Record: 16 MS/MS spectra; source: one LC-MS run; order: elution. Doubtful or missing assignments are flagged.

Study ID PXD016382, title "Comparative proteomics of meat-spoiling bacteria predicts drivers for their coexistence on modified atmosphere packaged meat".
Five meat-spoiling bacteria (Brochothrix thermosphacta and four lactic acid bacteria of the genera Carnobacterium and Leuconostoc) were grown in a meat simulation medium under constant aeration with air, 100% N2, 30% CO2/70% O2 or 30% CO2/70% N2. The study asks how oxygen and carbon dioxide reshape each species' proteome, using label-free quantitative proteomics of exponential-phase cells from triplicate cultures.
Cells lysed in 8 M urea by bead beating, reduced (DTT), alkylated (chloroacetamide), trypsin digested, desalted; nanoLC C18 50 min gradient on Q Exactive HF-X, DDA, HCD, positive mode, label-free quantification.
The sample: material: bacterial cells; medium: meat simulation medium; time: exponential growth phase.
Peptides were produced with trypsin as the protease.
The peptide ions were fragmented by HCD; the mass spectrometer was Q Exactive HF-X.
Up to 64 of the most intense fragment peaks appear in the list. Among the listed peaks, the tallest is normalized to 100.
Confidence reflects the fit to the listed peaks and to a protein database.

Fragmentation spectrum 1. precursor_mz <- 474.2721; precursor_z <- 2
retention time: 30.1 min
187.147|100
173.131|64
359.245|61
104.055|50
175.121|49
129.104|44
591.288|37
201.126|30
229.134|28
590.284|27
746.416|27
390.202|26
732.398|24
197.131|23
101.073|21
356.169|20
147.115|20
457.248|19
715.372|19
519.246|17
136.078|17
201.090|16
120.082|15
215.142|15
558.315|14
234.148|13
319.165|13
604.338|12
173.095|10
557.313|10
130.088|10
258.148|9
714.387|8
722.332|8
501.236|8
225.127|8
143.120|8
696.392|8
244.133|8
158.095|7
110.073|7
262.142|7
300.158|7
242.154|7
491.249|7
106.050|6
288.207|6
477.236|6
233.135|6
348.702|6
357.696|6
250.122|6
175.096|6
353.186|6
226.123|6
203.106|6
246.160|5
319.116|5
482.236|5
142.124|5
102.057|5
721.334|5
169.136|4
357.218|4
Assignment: TIQIQESK at M+1
Probability: 99%
Mods: none
Calculated monoisotopic mass: 945.5131 Da
Share of listed intensity explained: 31%
Cleavages seen: 5 of 7
Labelled peaks:
  147.115 y1
  234.148 y2
  491.249 y4
  604.338 y5
  732.398 y6
  215.142 b2
  129.104 y1-H2O
  130.088 y1-NH3
  714.387 y6-H2O
  715.372 y6-NH3
  357.696 y6-H2O 2+
  197.131 b2-H2O
  187.147 a2
  101.073 immonium Q
  102.057 immonium E

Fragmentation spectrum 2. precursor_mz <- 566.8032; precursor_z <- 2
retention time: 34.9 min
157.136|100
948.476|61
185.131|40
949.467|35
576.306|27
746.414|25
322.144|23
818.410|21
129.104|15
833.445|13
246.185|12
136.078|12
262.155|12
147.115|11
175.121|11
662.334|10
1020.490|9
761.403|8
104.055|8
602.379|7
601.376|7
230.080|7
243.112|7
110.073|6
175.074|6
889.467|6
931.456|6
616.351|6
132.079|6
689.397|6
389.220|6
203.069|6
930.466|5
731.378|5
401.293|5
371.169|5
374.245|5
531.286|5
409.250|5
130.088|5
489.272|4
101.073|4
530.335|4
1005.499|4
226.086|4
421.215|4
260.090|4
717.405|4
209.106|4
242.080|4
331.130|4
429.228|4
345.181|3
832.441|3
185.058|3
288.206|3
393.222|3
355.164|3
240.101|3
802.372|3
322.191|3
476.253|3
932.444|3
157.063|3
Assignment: ALN[Deamidated]SGISDQVK
Probability: 99%
Mods: deamidation on N3
Calculated monoisotopic mass: 1131.5772 Da
Share of listed intensity explained: 57%
Cleavages seen: 10 of 10
Protein: Glucose transporter (C122C_0842, A0A9Q3SZB7)
Labelled peaks:
  147.115 y1
  246.185 y2
  374.245 y3
  489.272 y4
  576.306 y5
  689.397 y6
  746.414 y7
  833.445 y8
  948.476 y9
  531.286 y10 2+
  185.131 b2
  129.104 y1-H2O
  130.088 y1-NH3
  930.466 y9-H2O
  931.456 y9-NH3
  157.136 a2
  175.074 internal N[Deamidated]S-CO
  185.058 internal N[Deamidated]S-H2O
  203.069 internal N[Deamidated]S
  242.080 internal N[Deamidated]SG-H2O
  260.090 internal N[Deamidated]SG
  331.130 internal SDQ
  345.181 internal SGIS
  101.073 immonium Q

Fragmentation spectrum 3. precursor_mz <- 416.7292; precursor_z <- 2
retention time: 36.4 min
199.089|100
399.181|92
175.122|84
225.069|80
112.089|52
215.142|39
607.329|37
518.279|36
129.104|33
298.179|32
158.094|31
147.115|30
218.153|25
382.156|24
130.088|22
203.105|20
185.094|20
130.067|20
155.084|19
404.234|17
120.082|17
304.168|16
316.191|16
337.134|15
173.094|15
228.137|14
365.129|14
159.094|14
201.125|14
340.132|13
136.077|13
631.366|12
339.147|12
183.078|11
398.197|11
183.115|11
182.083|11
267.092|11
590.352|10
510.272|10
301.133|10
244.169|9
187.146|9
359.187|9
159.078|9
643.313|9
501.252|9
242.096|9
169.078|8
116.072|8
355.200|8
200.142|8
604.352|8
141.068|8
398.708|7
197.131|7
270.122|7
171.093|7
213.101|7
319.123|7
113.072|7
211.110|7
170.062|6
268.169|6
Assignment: EAINWAK at M+1
Probability: 99%
Mods: none
Calculated monoisotopic mass: 830.4287 Da
Share of listed intensity explained: 19%
Cleavages seen: 5 of 6
Labelled peaks:
  147.115 y1
  218.153 y2
  404.234 y3
  518.279 y4
  631.366 y5
  129.104 y1-H2O
  130.088 y1-NH3
  200.142 y2-H2O
  201.125 y2-NH3
  501.252 y4-NH3
  183.078 b2-H2O
  173.094 a2
  159.094 immonium W

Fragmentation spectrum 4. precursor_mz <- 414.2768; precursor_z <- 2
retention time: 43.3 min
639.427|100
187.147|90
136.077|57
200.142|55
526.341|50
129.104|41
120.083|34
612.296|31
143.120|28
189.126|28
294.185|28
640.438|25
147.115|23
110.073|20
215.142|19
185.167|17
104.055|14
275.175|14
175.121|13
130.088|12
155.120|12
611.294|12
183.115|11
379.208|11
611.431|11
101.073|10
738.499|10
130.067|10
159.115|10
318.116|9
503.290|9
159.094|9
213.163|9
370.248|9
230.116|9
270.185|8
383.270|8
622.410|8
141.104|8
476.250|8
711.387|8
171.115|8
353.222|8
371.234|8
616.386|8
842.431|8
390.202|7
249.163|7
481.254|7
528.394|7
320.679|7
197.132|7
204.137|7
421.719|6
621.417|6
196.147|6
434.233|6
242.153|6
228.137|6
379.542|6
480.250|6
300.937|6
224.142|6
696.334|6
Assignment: KQLGVLVA
Probability: 95%
Mods: none
Calculated monoisotopic mass: 826.5276 Da
Share of listed intensity explained: 24%
Cleavages seen: 4 of 7
Protein: MFS transporter (KIJ07_04690, A0ABS7V2V4)
Cleavage: one end was not made by the enzyme
Labelled peaks:
  189.126 y2
  370.248 b3
  526.341 b5
  639.427 b6
  738.499 b7
  171.115 y2-H2O
  383.270 y4-H2O
  353.222 b3-NH3
  621.417 b6-H2O
  611.431 a6
  270.185 internal LGV
  101.073 immonium Q

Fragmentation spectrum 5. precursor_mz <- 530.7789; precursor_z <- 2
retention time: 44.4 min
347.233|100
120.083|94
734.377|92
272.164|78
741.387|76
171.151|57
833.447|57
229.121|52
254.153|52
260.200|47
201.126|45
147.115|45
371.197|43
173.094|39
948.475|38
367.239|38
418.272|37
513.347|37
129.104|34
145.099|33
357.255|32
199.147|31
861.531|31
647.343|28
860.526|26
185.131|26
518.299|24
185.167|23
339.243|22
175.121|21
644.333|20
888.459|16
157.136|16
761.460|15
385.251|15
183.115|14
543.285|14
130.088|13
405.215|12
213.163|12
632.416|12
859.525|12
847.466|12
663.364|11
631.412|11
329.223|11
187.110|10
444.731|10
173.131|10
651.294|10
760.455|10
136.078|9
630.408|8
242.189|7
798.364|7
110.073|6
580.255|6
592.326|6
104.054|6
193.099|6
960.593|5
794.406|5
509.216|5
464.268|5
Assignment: TAFPTLD[Dehydrated]GEK
Probability: 60%
Alternatives: TAFPTLDGE[Dehydrated]K (25%)
These differ only in where the modification sits.
Labelled peaks (top candidate):
  147.115 y1
  543.285 y5
  644.333 y6
  741.387 y7
  371.197 y7 2+
  888.459 y8
  444.731 y8 2+
  173.094 b2
  129.104 y1-H2O
  130.088 y1-NH3
  145.099 a2
  120.083 immonium F

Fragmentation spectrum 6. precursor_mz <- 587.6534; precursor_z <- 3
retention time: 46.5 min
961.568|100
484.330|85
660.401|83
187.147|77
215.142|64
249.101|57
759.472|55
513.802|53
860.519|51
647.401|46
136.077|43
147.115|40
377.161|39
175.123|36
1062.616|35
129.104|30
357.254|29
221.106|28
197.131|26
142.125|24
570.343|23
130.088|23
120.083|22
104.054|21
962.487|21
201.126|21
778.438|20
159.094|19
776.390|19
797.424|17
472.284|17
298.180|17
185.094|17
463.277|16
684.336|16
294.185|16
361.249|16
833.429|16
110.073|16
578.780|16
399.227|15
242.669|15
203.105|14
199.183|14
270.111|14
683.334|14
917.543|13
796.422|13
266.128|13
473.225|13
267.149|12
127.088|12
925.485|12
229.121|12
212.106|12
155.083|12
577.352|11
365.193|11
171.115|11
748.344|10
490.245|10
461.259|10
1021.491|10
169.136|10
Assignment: QHVIVSESTMYPVLR at M+2
Probability: 90%
Mods: none
Calculated monoisotopic mass: 1757.9134 Da
Share of listed intensity explained: 22%
Cleavages seen: 6 of 14
Labelled peaks:
  175.123 y1
  484.330 y4
  242.669 y4 2+
  647.401 y5
  778.438 y6
  266.128 b2
  577.352 b5
  249.101 b2-NH3
  461.259 b4-NH3
  104.054 immonium M
  110.073 immonium H
  136.077 immonium Y

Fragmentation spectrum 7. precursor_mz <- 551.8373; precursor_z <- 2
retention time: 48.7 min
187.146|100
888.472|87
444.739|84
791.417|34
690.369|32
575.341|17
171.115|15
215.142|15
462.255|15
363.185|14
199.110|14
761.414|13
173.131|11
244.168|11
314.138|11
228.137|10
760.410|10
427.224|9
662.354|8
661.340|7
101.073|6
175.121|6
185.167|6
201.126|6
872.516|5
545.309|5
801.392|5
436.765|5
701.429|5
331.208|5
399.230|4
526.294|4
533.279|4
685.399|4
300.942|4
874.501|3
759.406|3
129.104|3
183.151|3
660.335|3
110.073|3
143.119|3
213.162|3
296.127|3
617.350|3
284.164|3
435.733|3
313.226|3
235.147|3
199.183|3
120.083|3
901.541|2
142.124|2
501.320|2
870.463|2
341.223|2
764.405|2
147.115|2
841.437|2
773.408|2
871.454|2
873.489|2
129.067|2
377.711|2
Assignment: no peptide assigned

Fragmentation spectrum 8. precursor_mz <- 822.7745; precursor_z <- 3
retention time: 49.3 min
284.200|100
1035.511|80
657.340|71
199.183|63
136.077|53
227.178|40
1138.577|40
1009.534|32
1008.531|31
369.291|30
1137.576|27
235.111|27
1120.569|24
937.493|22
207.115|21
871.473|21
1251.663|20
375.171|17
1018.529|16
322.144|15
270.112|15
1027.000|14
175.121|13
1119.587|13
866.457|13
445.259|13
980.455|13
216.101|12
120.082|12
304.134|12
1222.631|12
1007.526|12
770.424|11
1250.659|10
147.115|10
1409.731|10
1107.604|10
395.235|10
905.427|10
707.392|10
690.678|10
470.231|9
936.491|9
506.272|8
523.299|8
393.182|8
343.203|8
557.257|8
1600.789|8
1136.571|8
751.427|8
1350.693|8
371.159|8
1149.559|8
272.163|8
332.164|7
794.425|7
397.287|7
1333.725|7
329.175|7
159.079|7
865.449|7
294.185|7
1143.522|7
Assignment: IIGLPGDTVSYQNSNLYVN[Deamidated]NKR
Probability: 30%
Alternatives: IIGLPGDTVSYQN[Deamidated]SNLYVNNKR (30%); IIGLPGDTVSYQNSNLYVNN[Deamidated]KR (25%)
These differ only in where the modification sits.
Protein: Signal peptidase I (lepB, A0A9Q3XWA8)
Labelled peaks (top candidate):
  175.121 y1
  794.425 y6
  1222.631 y10
  1350.693 y11
  1600.789 y13
  1035.511 y18 2+
  1120.569 y20 2+
  227.178 b2
  284.200 b3
  397.287 b4
  1027.000 y18-NH3 2+
  199.183 a2
  369.291 a4
  270.112 internal PGD
  371.159 internal PGDT
  470.231 internal PGDTV
  136.077 immonium Y

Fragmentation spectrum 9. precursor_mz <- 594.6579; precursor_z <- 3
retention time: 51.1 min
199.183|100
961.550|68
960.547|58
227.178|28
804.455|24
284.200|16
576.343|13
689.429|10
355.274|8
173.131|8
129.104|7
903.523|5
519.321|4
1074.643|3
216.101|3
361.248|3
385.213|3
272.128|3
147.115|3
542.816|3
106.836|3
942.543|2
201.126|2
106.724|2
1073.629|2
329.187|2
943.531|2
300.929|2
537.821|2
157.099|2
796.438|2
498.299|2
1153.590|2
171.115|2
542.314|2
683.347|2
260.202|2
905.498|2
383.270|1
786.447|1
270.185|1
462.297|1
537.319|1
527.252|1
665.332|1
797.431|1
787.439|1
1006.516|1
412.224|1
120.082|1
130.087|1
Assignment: SLTNIVFTTGDLEKDK at M+1
Probability: 50%
Labelled peaks:
  147.115 y1
  1006.516 y9
  1153.590 y10
  201.126 b2
  129.104 y1-H2O
  130.087 y1-NH3
  173.131 a2
  120.082 immonium F

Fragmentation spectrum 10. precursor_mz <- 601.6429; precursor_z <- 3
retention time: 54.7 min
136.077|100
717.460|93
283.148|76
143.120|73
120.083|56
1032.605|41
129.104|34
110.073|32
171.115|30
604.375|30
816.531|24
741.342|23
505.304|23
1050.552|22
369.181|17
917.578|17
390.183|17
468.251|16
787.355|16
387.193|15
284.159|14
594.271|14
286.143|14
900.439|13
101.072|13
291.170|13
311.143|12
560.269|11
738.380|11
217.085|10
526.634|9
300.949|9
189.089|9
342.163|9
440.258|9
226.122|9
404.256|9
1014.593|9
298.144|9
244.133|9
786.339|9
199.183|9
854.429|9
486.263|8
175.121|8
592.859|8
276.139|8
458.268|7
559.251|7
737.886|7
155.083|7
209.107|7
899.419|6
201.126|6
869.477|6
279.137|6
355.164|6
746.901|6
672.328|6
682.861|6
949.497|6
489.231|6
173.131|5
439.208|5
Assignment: YFQADKPVIFGFHAY
Probability: 98%
Mods: none
Calculated monoisotopic mass: 1801.8828 Da
Share of listed intensity explained: 38%
Cleavages seen: 7 of 14
Cleavage: one end was not made by the enzyme
Labelled peaks:
  390.183 y3
  594.271 y5
  741.342 y6
  854.429 y7
  1050.552 y9
  682.861 y12 2+
  311.143 b2
  949.497 b8
  737.886 y13-H2O 2+
  738.380 y13-NH3 2+
  283.148 a2
  342.163 internal GFH
  440.258 internal DKPV
  489.231 internal FGFH
  101.072 immonium Q
  110.073 immonium H
  120.083 immonium F
  136.077 immonium Y

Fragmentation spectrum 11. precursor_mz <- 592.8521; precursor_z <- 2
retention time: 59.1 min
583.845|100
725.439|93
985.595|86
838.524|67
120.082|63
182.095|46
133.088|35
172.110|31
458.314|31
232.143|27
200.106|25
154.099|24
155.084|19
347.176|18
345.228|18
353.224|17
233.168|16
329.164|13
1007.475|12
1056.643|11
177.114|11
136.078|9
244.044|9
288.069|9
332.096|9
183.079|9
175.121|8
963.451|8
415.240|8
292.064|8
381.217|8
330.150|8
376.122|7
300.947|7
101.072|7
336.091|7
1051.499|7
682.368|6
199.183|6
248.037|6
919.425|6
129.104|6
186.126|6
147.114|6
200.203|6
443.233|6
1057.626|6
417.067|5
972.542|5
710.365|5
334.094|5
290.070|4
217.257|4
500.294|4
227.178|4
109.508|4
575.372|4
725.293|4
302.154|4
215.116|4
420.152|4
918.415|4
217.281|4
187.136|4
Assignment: QAFID[Dehydrated]GILLGR
Probability: 85%
Mods: dehydration on D5
Calculated monoisotopic mass: 1183.6713 Da
Share of listed intensity explained: 67%
Cleavages seen: 7 of 10
Labelled peaks:
  175.121 y1
  232.143 y2
  345.228 y3
  458.314 y4
  725.439 y7
  838.524 y8
  985.595 y9
  200.106 b2
  347.176 b3
  215.116 y2-NH3
  182.095 b2-H2O
  183.079 b2-NH3
  329.164 b3-H2O
  330.150 b3-NH3
  443.233 b4-NH3
  710.365 b7-NH3
  101.072 a1
  172.110 a2
  583.845 p-H2O 2+
  199.183 internal IL-CO
  227.178 internal IL
  381.217 internal ID[Dehydrated]GI
  120.082 immonium F

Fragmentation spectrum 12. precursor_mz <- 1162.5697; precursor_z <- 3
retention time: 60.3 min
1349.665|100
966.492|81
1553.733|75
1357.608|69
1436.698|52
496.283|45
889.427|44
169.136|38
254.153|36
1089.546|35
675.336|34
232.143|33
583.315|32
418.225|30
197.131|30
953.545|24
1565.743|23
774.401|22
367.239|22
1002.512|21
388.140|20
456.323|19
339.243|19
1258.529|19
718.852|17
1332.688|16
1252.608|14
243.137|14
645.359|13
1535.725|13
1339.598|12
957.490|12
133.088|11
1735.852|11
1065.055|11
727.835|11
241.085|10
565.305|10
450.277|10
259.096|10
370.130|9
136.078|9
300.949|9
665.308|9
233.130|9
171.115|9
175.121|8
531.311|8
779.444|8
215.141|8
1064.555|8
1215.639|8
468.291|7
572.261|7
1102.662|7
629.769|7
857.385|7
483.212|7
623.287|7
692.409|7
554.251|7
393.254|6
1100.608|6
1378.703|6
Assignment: EEEIAYAAEHDVPVPVGLESPYSIDENLWGR at M+1
Probability: 99%
Mods: none
Calculated monoisotopic mass: 3483.6470 Da
Share of listed intensity explained: 85%
Cleavages seen: 21 of 30
Protein: Argininosuccinate synthase (argG, A0A9Q3XSK1)
Labelled peaks:
  175.121 y1
  232.143 y2
  418.225 y3
  531.311 y4
  645.359 y5
  774.401 y6
  889.427 y7
  1002.512 y8
  1089.546 y9
  1252.608 y10
  1349.665 y11
  675.336 y11 2+
  1436.698 y12
  718.852 y12 2+
  1565.743 y13
  1735.852 y15
  966.492 y17 2+
  1064.555 y19 2+
  259.096 b2
  388.140 b3
  572.261 b5
  1258.529 b11
  629.769 b11 2+
  1357.608 b12
  727.835 b13 2+
  1553.733 b14
  957.490 y17-H2O 2+
  241.085 b2-H2O
  370.130 b3-H2O
  483.212 b4-H2O
  554.251 b5-H2O
  1339.598 b12-H2O
  1535.725 b14-H2O
  169.136 internal VP-CO
  171.115 internal GL
  197.131 internal VP
  215.141 internal EI-CO
  243.137 internal EI
  254.153 internal PVG
  367.239 internal PVGL
  393.254 internal VPVP
  450.277 internal PVPVG
  496.283 internal PVGLE
  583.315 internal PVGLES
  136.078 immonium Y
  1065.055 y19 2+ 13C

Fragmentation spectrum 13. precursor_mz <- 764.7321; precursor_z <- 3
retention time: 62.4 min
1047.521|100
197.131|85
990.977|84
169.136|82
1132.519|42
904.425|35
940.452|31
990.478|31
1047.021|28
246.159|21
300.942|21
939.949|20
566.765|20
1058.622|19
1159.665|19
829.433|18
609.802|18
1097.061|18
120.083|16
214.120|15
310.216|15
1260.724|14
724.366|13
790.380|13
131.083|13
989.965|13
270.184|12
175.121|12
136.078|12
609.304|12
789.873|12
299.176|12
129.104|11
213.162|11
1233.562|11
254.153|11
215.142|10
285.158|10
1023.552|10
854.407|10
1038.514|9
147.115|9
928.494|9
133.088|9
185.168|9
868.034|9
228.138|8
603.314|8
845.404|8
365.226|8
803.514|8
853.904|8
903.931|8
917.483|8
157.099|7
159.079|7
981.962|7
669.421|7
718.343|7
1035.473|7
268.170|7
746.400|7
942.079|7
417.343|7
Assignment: VNAYNP[Oxidation]GIVLTPMWDEIDAR at M+2
Probability: 85%
Mods: oxidation on P6
Calculated monoisotopic mass: 2289.1100 Da
Share of listed intensity explained: 18%
Cleavages seen: 10 of 19
Labelled peaks:
  175.121 y1
  246.159 y2
  603.314 y5
  718.343 y6
  904.425 y7
  1035.473 y8
  1132.519 y9
  566.765 y9 2+
  1233.562 y10
  214.120 b2
  285.158 b3
  136.078 immonium Y

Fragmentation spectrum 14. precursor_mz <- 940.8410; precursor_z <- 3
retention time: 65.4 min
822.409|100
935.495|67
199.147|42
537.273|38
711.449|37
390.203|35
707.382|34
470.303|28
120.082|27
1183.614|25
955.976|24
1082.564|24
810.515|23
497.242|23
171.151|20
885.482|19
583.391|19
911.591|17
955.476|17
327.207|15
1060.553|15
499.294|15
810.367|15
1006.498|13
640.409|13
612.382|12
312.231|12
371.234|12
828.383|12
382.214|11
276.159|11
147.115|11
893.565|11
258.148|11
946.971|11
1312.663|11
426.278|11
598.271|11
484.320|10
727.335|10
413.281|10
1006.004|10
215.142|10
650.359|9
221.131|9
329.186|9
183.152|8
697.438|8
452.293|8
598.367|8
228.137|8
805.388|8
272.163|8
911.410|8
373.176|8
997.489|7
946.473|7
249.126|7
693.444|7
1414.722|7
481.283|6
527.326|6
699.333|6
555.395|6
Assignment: VVITGLGAVTPLGNDTETFLN[Deamidated]GIFNEK
Probability: 99%
Mods: deamidation on N21
Calculated monoisotopic mass: 2819.4593 Da
Share of listed intensity explained: 79%
Cleavages seen: 20 of 26
Labelled peaks:
  147.115 y1
  276.159 y2
  390.203 y3
  537.273 y4
  650.359 y5
  707.382 y6
  822.409 y7
  935.495 y8
  1082.564 y9
  1183.614 y10
  1312.663 y11
  955.476 y17 2+
  1006.004 y18 2+
  199.147 b2
  312.231 b3
  413.281 b4
  470.303 b5
  583.391 b6
  640.409 b7
  711.449 b8
  810.515 b9
  258.148 y2-H2O
  373.176 y3-NH3
  805.388 y7-NH3
  946.473 y17-H2O 2+
  997.489 y18-NH3 2+
  452.293 b5-H2O
  693.444 b8-H2O
  893.565 b10-H2O
  171.151 a2
  555.395 a6
  215.142 internal IT
  221.131 internal TF-CO
  228.137 internal GLG
  249.126 internal TF
  272.163 internal ITG
  329.186 internal TGLG
  371.234 internal VITG
  382.214 internal PLGN
  497.242 internal PLGND
  120.082 immonium F
  946.971 y17-H2O 2+ 13C
  955.976 y17 2+ 13C
  1006.498 y18 2+ 13C

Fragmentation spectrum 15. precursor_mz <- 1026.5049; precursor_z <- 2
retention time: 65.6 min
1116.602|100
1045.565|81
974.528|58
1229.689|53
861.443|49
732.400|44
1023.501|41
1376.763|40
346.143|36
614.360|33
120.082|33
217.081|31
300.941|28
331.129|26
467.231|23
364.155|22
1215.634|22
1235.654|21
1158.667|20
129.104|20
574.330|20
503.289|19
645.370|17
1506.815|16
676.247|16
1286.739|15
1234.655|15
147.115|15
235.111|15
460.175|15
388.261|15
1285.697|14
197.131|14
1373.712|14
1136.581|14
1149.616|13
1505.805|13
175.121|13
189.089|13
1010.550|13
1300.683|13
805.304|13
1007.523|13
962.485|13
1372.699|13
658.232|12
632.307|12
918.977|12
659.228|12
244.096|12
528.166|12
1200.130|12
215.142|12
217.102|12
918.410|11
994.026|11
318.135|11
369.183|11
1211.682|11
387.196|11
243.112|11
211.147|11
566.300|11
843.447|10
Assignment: SETN[Deamidated]NEFLAALESAADQIK
Probability: 75%
Alternatives: SETNN[Deamidated]EFLAALESAADQIK (20%)
These differ only in where the modification sits.
Protein: 30S ribosomal protein S1 (rpsA, A0AB35G0T7)
Labelled peaks (top candidate):
  147.115 y1
  388.261 y3
  503.289 y4
  574.330 y5
  645.370 y6
  732.400 y7
  861.443 y8
  974.528 y9
  1045.565 y10
  1116.602 y11
  1229.689 y12
  1376.763 y13
  1505.805 y14
  217.081 b2
  318.135 b3
  676.247 b6
  129.104 y1-H2O
  1211.682 y12-H2O
  658.232 b6-H2O
  659.228 b6-NH3
  805.304 b7-H2O
  189.089 a2
  244.096 internal NE
  331.129 internal TN[Deamidated]N
  460.175 internal ETN[Deamidated]N
  120.082 immonium F
  1506.815 y14 13C

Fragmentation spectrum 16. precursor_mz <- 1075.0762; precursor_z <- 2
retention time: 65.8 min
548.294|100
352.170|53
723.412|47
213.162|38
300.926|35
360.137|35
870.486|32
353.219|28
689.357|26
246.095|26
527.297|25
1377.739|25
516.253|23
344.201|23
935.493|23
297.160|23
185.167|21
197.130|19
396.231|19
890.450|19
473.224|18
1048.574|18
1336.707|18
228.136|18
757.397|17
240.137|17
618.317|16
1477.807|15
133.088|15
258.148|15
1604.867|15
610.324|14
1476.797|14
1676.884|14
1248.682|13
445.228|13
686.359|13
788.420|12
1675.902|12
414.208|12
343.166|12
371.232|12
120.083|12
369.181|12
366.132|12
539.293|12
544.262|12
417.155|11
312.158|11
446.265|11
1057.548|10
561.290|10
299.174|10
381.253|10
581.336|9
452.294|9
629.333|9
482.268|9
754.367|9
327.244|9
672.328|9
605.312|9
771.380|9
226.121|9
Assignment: MNNLAQVESLLFVAGDEGIK at M+1
Probability: 90%
Mods: none
Calculated monoisotopic mass: 2147.0933 Da
Share of listed intensity explained: 34%
Cleavages seen: 15 of 19
Labelled peaks:
  446.265 y4
  561.290 y5
  618.317 y6
  689.357 y7
  788.420 y8
  935.493 y9
  1048.574 y10
  581.336 y11 2+
  1248.682 y12
  1377.739 y13
  1476.797 y14
  1604.867 y15
  1675.902 y16
  246.095 b2
  360.137 b3
  473.224 b4
  544.262 b5
  771.380 b7
  672.328 y7-NH3
  754.367 b7-NH3
  445.228 a4
  228.136 internal VAG
  299.174 internal NLA
  343.166 internal VAGD
  120.083 immonium F
  1477.807 y14 13C